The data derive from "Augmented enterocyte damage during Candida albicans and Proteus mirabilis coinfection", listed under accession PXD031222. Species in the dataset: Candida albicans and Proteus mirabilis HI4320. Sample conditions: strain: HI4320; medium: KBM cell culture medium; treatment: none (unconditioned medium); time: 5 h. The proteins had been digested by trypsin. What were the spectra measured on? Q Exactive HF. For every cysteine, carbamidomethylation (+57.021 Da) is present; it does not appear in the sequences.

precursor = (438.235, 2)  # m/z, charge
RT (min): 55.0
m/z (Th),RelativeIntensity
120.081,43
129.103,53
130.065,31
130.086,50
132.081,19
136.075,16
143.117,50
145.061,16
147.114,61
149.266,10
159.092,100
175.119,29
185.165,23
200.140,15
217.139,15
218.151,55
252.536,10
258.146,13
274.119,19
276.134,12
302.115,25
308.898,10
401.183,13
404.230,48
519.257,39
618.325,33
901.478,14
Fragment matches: [(129.103, "y1-H2O+"), (130.086, "y1-NH3+"), (145.061, "b2+"), (147.114, "y1+"), (159.092, "imm. W"), (200.140, "y2-H2O+"), (218.151, "y2+"), (258.146, "b3+"), (274.119, "int. DW-CO"), (302.115, "int. DW"), (401.183, "int. VDW"), (404.230, "y3+"), (519.257, "y4+"), (618.325, "y5+")]
Best match: SGLVDWAK 0.99
Mods: none
Chemical formula: C40H62N10O12
Intensity explained: 66%
Backbone bonds with an ion: 6 of 7
Measured neutral mass: 874.455 Da